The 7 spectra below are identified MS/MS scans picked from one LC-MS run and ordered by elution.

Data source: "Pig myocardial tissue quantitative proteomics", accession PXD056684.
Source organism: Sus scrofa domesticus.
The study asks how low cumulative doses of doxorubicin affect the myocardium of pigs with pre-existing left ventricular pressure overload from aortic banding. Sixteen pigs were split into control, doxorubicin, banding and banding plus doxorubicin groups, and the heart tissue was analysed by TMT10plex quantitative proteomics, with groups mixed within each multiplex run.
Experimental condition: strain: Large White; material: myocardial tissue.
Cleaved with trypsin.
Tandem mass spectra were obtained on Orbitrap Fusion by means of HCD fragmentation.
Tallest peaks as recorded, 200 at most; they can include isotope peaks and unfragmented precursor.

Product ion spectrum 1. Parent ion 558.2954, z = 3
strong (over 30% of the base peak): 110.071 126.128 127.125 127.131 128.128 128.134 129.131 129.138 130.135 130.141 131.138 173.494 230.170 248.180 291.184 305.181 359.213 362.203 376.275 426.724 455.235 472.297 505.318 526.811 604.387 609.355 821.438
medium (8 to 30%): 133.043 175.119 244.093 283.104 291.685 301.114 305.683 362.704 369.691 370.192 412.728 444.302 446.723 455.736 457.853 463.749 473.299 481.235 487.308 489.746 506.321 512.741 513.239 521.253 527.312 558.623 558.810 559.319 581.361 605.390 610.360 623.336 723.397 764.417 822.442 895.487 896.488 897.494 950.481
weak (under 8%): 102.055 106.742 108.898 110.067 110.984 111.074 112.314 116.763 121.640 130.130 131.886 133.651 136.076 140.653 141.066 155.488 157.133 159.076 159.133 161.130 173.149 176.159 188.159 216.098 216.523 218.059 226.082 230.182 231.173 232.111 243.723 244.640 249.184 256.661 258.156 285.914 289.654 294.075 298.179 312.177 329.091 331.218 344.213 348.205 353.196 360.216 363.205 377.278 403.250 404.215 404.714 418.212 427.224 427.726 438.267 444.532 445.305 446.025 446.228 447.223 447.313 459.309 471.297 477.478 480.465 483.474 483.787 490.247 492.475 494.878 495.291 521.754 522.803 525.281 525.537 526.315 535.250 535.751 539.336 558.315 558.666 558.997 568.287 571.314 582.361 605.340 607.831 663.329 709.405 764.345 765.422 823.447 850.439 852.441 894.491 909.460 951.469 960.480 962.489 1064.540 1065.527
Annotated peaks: 376.28 (y1+ +K[TMT6plex]), 505.32 (y2+ +E), 604.39 (y3+ +V), 764.42 (y4+ +C[Carbamidomethyl]), 821.44 (y5+ +G), 950.48 (y6+ +E), 359.21 (b1+ +[TMT6plex]-E), 472.30 (b2+ +I), 609.36 (b3+ +H), 305.18 (b3++), 723.40 (b4+ +N), 362.20 (b4++), 852.44 (b5+ +E), 426.72 (b5++), 909.46 (b6+ +G), 455.24 (b6++), 535.25 (b7++ +C[Carbamidomethyl]), 487.31 (y2-H2O+), 353.20 (b4-H2O++), 418.21 (b5-NH3++), 446.23 (b6-H2O++), 446.72 (b6-NH3++), 331.22 (a1+), 444.30 (a2+), 581.36 (a3+), 216.10 (internal-NE-CO), 218.06 (internal-GC[Carbamidomethyl]), 226.08 (internal-NE-H2O), 244.09 (internal-NE), 283.10 (internal-NEG-H2O), 301.11 (internal-NEG), 102.06 (Imm-E), 110.07 (Imm-H), 133.04 (Imm-C(cam)), 230.17 (whole tag), 126.13 (tag reporter), 127.13 (tag reporter), 127.13 (tag reporter), 128.13 (tag reporter), 128.13 (tag reporter), 129.13 (tag reporter), 129.14 (tag reporter), 130.13 (tag reporter), 130.14 (tag reporter), 130.14 (tag reporter), 131.14 (tag reporter), 111.07 (Imm-H isotope), 231.17 (whole tag isotope), 305.68 (b3++ isotope), 360.22 (b1+ isotope), 362.70 (b4++ isotope), 363.21 (b4++ 2nd isotope), 377.28 (y1+ isotope), 427.22 (b5++ isotope), 427.73 (b5++ 2nd isotope), 445.31 (a2+ isotope), 447.22 (b6-NH3++ isotope), 455.74 (b6++ isotope), 473.30 (b2+ isotope), 506.32 (y2+ isotope), 535.75 (b7++ isotope), 582.36 (a3+ isotope), 605.39 (y3+ isotope), 610.36 (b3+ isotope), 765.42 (y4+ isotope), 822.44 (y5+ isotope), 823.45 (y5+ 2nd isotope)
Rank 1: [TMT6plex]-EIHNEGC[Carbamidomethyl]VEK[TMT6plex] (secure)

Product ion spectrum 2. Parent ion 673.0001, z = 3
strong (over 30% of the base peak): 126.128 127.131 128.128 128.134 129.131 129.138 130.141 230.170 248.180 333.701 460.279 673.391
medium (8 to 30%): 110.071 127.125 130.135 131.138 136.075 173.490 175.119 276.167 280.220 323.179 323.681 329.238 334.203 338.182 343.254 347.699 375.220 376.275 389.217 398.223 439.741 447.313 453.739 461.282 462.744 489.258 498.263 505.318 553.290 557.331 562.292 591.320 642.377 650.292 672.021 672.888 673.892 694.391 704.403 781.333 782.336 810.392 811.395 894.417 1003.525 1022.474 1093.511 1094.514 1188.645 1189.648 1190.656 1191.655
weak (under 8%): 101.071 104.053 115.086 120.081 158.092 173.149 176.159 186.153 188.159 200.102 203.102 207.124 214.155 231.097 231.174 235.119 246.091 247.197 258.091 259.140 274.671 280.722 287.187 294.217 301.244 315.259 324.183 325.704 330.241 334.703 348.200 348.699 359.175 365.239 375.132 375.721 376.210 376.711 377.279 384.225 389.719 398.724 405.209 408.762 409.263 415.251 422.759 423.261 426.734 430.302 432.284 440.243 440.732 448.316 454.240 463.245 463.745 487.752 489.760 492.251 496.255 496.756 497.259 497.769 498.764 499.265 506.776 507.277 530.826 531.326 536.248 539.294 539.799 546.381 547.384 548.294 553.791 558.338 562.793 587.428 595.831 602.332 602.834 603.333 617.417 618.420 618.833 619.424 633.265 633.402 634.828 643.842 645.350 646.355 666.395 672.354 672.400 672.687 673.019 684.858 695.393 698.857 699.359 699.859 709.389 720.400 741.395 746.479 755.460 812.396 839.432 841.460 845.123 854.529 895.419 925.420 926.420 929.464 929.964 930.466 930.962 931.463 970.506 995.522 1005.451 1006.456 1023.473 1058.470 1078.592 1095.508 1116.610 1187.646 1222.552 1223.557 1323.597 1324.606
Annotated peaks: 175.12 (y1+ +R), 276.17 (y2+ +T), 405.21 (y3+ +E), 536.25 (y4+ +M), 650.29 (y5+ +N), 781.33 (y6+ +M), 894.42 (y7+ +I), 1022.47 (y8+ +Q), 1093.51 (y9+ +A), 1222.55 (y10+ +E), 1323.60 (y11+ +T), 329.24 (b1+ +[TMT6plex]-V), 460.28 (b2+ +M), 557.33 (b3+ +P), 694.39 (b4+ +H), 347.70 (b4++), 398.22 (b5++ +T), 462.74 (b6++ +E), 995.52 (b7+ +A), 498.26 (b7++), 562.29 (b8++ +Q), 618.83 (b9++ +I), 158.09 (y1-NH3+), 259.14 (y2-NH3+), 633.27 (y5-NH3+), 1005.45 (y8-NH3+), 389.22 (b5-H2O++), 453.74 (b6-H2O++), 489.26 (b7-H2O++), 553.29 (b8-H2O++), 301.24 (a1+), 432.28 (a2+), 666.40 (a4+), 200.10 (internal-AQ), 203.10 (internal-TE-CO), 207.12 (internal-PH-CO), 231.10 (internal-TE), 235.12 (internal-PH), 246.09 (internal-MN), 359.18 (internal-IMN), 375.13 (internal-NME), 101.07 (Imm-Q), 104.05 (Imm-M), 110.07 (Imm-H), 230.17 (whole tag), 126.13 (tag reporter), 127.13 (tag reporter), 127.13 (tag reporter), 128.13 (tag reporter), 128.13 (tag reporter), 129.13 (tag reporter), 129.14 (tag reporter), 130.14 (tag reporter), 130.14 (tag reporter), 131.14 (tag reporter), 231.17 (whole tag isotope), 330.24 (b1+ isotope), 348.20 (b4++ isotope), 348.70 (b4++ 2nd isotope), 389.72 (b5-H2O++ isotope), 398.72 (b5++ isotope), 454.24 (b6-H2O++ isotope), 461.28 (b2+ isotope), 463.25 (b6++ isotope), 463.75 (b6++ 2nd isotope), 489.76 (b7-H2O++ isotope), 498.76 (b7++ isotope), 499.27 (b7++ 2nd isotope), 553.79 (b8-H2O++ isotope), 558.34 (b3+ isotope), 562.79 (b8++ isotope), 695.39 (b4+ isotope), 782.34 (y6+ isotope), 895.42 (y7+ isotope), 1006.46 (y8-NH3+ isotope), 1023.47 (y8+ isotope), 1094.51 (y9+ isotope), 1095.51 (y9+ 2nd isotope), 1223.56 (y10+ isotope), 1324.61 (y11+ isotope)
Rank 1: [TMT6plex]-VMPHTEAQIMNMETR (secure)

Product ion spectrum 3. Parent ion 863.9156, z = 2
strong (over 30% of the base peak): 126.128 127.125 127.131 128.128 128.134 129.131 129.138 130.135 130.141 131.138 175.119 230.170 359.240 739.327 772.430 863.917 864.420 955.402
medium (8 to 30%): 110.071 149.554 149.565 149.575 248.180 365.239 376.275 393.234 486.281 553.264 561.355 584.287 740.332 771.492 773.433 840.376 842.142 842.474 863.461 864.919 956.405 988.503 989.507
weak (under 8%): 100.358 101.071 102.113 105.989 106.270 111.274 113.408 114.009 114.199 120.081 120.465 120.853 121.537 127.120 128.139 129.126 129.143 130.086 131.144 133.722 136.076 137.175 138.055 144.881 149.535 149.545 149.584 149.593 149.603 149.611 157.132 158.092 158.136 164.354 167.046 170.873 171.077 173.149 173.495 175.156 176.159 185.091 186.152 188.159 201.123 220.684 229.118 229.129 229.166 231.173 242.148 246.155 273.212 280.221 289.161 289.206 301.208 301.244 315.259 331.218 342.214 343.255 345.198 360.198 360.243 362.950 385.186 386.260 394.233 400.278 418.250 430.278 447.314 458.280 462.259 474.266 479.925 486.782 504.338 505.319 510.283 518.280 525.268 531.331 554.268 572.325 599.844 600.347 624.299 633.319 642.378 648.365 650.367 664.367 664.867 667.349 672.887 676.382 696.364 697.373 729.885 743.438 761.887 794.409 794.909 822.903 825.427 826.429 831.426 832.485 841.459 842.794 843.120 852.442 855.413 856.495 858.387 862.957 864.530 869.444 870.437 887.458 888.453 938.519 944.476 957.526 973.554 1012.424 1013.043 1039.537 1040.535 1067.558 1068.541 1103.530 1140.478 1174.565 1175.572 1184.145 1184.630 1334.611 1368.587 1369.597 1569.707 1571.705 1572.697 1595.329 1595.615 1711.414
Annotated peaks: 175.12 (y1+ +R), 246.16 (y2+ +A), 359.24 (y3+ +L), 474.27 (y4+ +D), 772.43 (y7+ +GQL), 887.46 (y8+ +D), 988.50 (y9+ +T), 1103.53 (y10+ +D), 1174.57 (y11+ +A), 1334.61 (y12+ +C[Carbamidomethyl]), 393.23 (b1+ +[TMT6plex]-Y), 553.26 (b2+ +C[Carbamidomethyl]), 624.30 (b3+ +A), 739.33 (b4+ +D), 840.38 (b5+ +T), 955.40 (b6+ +D), 1012.42 (b7+ +G), 1140.48 (b8+ +Q), 1368.59 (b10+ +LD), 158.09 (y1-NH3+), 229.13 (y2-NH3+), 342.21 (y3-NH3+), 869.44 (y8-H2O+), 365.24 (a1+), 525.27 (a2+), 863.92 (precursor++), 201.12 (internal-LD-CO), 229.12 (internal-LD), 242.15 (internal-QL), 101.07 (Imm-Q), 136.08 (Imm-Y), 230.17 (whole tag), 126.13 (tag reporter), 127.12 (tag reporter), 127.13 (tag reporter), 127.13 (tag reporter), 128.13 (tag reporter), 128.13 (tag reporter), 128.14 (tag reporter), 129.13 (tag reporter), 129.13 (tag reporter), 129.14 (tag reporter), 129.14 (tag reporter), 130.14 (tag reporter), 130.14 (tag reporter), 131.14 (tag reporter), 131.14 (tag reporter), 231.17 (whole tag isotope), 360.24 (y3+ isotope), 394.23 (b1+ isotope), 554.27 (b2+ isotope), 740.33 (b4+ isotope), 773.43 (y7+ isotope), 864.42 (precursor++ isotope), 864.92 (precursor++ 2nd isotope), 888.45 (y8+ isotope), 956.41 (b6+ isotope), 989.51 (y9+ isotope), 1175.57 (y11+ isotope), 1369.60 (b10+ isotope)
Rank 1: [TMT6plex]-YC[Carbamidomethyl]ADTDGQLDLAR (secure)

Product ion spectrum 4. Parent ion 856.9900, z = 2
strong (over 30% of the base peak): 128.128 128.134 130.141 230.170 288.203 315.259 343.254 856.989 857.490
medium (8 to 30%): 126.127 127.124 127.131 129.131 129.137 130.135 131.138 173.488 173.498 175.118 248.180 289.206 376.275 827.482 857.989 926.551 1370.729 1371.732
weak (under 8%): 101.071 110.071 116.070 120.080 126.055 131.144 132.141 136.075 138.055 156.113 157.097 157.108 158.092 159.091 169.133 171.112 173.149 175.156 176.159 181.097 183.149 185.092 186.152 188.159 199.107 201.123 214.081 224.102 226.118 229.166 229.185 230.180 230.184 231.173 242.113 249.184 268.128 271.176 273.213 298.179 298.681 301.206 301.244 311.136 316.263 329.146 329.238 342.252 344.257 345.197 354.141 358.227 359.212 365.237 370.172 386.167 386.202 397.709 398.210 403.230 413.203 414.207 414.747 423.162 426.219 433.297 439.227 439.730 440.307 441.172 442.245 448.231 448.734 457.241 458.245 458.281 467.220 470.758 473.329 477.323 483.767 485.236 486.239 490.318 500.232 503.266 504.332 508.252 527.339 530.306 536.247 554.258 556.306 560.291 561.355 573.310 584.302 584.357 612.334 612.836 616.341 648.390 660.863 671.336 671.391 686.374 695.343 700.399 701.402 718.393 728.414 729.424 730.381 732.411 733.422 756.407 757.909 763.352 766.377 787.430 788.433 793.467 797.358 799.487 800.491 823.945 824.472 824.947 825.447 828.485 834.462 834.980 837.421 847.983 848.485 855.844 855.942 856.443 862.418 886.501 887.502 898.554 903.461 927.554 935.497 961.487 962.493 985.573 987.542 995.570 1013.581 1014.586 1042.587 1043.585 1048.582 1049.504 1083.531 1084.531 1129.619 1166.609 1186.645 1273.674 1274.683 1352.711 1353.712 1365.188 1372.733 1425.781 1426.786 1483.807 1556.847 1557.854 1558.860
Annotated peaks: 175.12 (y1+ +R), 288.20 (y2+ +I), 403.23 (y3+ +D), 700.40 (y6+ +PTV), 787.43 (y7+ +S), 886.50 (y8+ +V), 985.57 (y9+ +V), 1042.59 (y10+ +G), 1129.62 (y11+ +S), 1186.65 (y12+ +G), 1273.67 (y13+ +S), 1370.73 (y14+ +P), 343.25 (b1+ +[TMT6plex]-L), 440.31 (b2+ +P), 527.34 (b3+ +S), 584.36 (b4+ +G), 671.39 (b5+ +S), 728.41 (b6+ +G), 827.48 (b7+ +V), 926.55 (b8+ +V), 1013.58 (b9+ +S), 1425.78 (b13+), 157.11 (y1-H2O+), 158.09 (y1-NH3+), 271.18 (y2-NH3+), 386.20 (y3-NH3+), 556.31 (y11-H2O++), 1352.71 (y14-H2O+), 995.57 (b9-H2O+), 315.26 (a1+), 799.49 (a7+), 898.55 (a8+), 847.98 (precursor-H2O++), 848.49 (precursor-NH3++), 856.99 (precursor++), 157.10 (internal-GV), 171.11 (internal-PT-CO), 181.10 (internal-PT-H2O), 185.09 (internal-PS), 199.11 (internal-PT), 201.12 (internal-TV), 224.10 (internal-PSG-H2O), 242.11 (internal-PSG), 329.15 (internal-PSGS), 386.17 (internal-PSGSG), 413.20 (internal-PTVD), 485.24 (internal-PSGSGV), 230.17 (whole tag), 126.13 (tag reporter), 127.12 (tag reporter), 127.13 (tag reporter), 128.13 (tag reporter), 128.13 (tag reporter), 129.13 (tag reporter), 129.14 (tag reporter), 130.14 (tag reporter), 130.14 (tag reporter), 131.14 (tag reporter), 131.14 (tag reporter), 132.14 (tag reporter isotope), 231.17 (whole tag isotope), 289.21 (y2+ isotope), 316.26 (a1+ isotope), 344.26 (b1+ isotope), 414.21 (internal-PTVD isotope), 486.24 (internal-PSGSGV isotope), 701.40 (y6+ isotope), 729.42 (b6+ isotope), 788.43 (y7+ isotope), 800.49 (a7+ isotope), 828.49 (b7+ isotope), 857.49 (precursor++ isotope), 857.99 (precursor++ 2nd isotope), 887.50 (y8+ isotope), 927.55 (b8+ isotope), 1014.59 (b9+ isotope), 1043.59 (y10+ isotope), 1274.68 (y13+ isotope), 1353.71 (y14-H2O+ isotope), 1371.73 (y14+ isotope), 1372.73 (y14+ 2nd isotope), 1426.79 (b13+ isotope)
Rank 1: [TMT6plex]-LPSGSGVVSPTVDIR (secure)

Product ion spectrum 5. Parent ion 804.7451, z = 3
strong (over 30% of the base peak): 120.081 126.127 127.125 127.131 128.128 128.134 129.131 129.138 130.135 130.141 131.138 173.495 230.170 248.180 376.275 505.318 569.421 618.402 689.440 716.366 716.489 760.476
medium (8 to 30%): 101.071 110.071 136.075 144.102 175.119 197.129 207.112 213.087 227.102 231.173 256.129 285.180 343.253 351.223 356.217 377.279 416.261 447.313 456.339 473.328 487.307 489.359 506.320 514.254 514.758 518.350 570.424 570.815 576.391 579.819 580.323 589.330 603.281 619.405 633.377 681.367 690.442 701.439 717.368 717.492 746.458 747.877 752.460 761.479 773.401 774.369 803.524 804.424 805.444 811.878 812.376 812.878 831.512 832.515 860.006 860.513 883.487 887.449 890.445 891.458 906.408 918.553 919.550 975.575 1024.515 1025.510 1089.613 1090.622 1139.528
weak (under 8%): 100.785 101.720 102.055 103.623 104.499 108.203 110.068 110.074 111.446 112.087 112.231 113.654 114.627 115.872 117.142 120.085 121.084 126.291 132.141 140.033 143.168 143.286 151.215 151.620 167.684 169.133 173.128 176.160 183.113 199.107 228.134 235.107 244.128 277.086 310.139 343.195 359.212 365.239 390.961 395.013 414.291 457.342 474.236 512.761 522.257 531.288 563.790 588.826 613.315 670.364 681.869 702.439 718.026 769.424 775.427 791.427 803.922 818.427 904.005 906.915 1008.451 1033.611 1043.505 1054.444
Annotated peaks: 376.28 (y1+ +K[TMT6plex]), 447.31 (y2+ +A), 518.35 (y3+ +A), 633.38 (y4+ +D), 746.46 (y5+ +L), 359.21 (b1+ +[TMT6plex]-E), 474.24 (b2+ +D), 603.28 (b3+ +E), 716.37 (b4+ +I), 1043.51 (b7+ +PET), 102.06 (Imm-E), 120.08 (Imm-F), 230.17 (whole tag), 126.13 (tag reporter), 127.13 (tag reporter), 127.13 (tag reporter), 128.13 (tag reporter), 128.13 (tag reporter), 129.13 (tag reporter), 129.14 (tag reporter), 130.14 (tag reporter), 130.14 (tag reporter), 131.14 (tag reporter), 121.08 (Imm-F isotope), 132.14 (tag reporter isotope), 231.17 (whole tag isotope), 377.28 (y1+ isotope), 717.37 (b4+ isotope)
Rank 1: [TMT6plex]-EDEIPETISFEM[Oxidation]LDAAK[TMT6plex] (secure)

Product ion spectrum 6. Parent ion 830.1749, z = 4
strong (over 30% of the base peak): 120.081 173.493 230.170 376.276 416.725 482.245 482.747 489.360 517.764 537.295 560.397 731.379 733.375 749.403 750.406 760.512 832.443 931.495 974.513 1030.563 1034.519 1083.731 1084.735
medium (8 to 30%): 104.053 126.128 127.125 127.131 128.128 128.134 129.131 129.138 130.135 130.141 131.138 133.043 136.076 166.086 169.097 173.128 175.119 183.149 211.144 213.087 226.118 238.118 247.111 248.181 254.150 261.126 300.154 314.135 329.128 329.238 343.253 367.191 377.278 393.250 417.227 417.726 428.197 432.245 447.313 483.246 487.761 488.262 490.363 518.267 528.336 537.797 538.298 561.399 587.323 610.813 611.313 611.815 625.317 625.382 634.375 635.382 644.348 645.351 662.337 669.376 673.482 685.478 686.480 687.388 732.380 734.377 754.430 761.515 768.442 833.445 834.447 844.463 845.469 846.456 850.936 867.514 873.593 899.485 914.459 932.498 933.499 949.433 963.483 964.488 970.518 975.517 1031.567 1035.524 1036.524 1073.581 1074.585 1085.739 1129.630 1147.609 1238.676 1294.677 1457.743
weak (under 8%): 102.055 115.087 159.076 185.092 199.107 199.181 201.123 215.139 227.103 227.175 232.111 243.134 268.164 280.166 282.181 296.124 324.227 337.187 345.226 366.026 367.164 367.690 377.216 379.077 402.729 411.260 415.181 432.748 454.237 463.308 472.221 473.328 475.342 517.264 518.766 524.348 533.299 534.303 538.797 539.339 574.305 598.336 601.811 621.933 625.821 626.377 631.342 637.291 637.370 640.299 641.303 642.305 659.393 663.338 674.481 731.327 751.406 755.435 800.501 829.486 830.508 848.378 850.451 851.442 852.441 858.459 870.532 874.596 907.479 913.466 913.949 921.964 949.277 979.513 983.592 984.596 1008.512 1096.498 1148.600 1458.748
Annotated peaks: 175.12 (y1+ +R), 345.23 (y3+ +AV), 587.32 (y5+ +NQ), 644.35 (y6+ +G), 731.38 (y7+ +S), 844.46 (y8+ +L), 931.50 (y9+ +S), 1030.56 (y10+ +V), 1129.63 (y11+ +V), 1457.74 (y14+ +PAC[Carbamidomethyl]), 533.30 (b3+ +[TMT6plex]-M[Oxidation]GV), 662.34 (b4+ +E), 733.38 (b5+ +A), 832.44 (b6+ +V), 963.48 (b7+ +M), 1034.52 (b8+ +A), 1147.61 (b9+ +L), 598.34 (b4-CH4SO+), 669.38 (b5-CH4SO+), 768.44 (b6-CH4SO+), 899.49 (b7-CH4SO+), 970.52 (b8-CH4SO+), 296.12 (internal-TPD-H2O), 300.15 (internal-VEA), 314.14 (internal-TPD), 329.13 (internal-PAC[Carbamidomethyl]), 415.18 (internal-TPDT), 428.20 (internal-PAC[Carbamidomethyl]V), 102.06 (Imm-E), 104.05 (Imm-M), 133.04 (Imm-C(cam)), 230.17 (whole tag), 126.13 (tag reporter), 127.13 (tag reporter), 127.13 (tag reporter), 128.13 (tag reporter), 128.13 (tag reporter), 129.13 (tag reporter), 129.14 (tag reporter), 130.14 (tag reporter), 130.14 (tag reporter), 131.14 (tag reporter), 645.35 (y6+ isotope), 663.34 (b4+ isotope), 732.38 (y7+ isotope), 734.38 (b5+ isotope), 833.45 (b6+ isotope), 834.45 (b6+ 2nd isotope), 845.47 (y8+ isotope), 932.50 (y9+ isotope), 933.50 (y9+ 2nd isotope), 964.49 (b7+ isotope), 1031.57 (y10+ isotope), 1035.52 (b8+ isotope), 1036.52 (b8+ 2nd isotope), 1458.75 (y14+ isotope)
Rank 1: [TMT6plex]-M[Oxidation]GVEAVMALLEGTPDTPAC[Carbamidomethyl]VVSLSGNQAVR (secure)
Probable co-eluting peptide: [TMT6plex]-IYQDPQVM[Oxidation]LAPLISIALK[TMT6plex] [z=3] - 376.28 (y1+), 489.36 (y2+), 560.40 (y3+), 634.38 (b3+), 673.48 (y4+), 749.40 (b4+), 760.51 (y5+), 846.46 (b5+), 873.59 (y6+), 974.51 (b6+), 1073.58 (b7+), 1083.73 (y8+)

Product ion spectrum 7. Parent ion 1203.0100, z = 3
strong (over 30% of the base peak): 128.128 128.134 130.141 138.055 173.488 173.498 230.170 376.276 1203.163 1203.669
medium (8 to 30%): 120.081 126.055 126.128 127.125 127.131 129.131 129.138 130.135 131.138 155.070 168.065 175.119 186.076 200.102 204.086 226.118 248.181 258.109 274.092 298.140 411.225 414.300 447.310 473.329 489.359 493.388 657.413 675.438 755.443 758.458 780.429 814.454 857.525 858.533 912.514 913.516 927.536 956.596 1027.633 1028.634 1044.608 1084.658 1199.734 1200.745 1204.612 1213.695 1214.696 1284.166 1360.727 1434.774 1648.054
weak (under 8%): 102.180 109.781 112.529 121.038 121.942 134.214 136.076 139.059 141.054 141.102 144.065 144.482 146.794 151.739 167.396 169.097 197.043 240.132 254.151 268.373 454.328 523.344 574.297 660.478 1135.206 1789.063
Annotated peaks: 376.28 (y1+ +K[TMT6plex]), 489.36 (y2+ +L), 675.44 (y3+ +W), 1199.73 (y8+), 657.41 (b4+), 758.46 (b5+ +T), 857.53 (b6+ +V), 956.60 (b7+ +V), 1027.63 (b8+ +A), 1084.66 (b9+ +G), 1213.70 (b10+ +E), 258.11 (internal-AGE), 298.14 (internal-EPA), 411.23 (internal-PAEL), 230.17 (whole tag), 126.13 (tag reporter), 127.13 (tag reporter), 127.13 (tag reporter), 128.13 (tag reporter), 128.13 (tag reporter), 129.13 (tag reporter), 129.14 (tag reporter), 130.14 (tag reporter), 130.14 (tag reporter), 131.14 (tag reporter), 858.53 (b6+ isotope), 1028.63 (b8+ isotope), 1200.75 (y8+ isotope), 1214.70 (b10+ isotope)
Rank 1: [TMT6plex]-LNSLTVVAGEPAELQASIEGAQPISVQWLK[TMT6plex] (probable)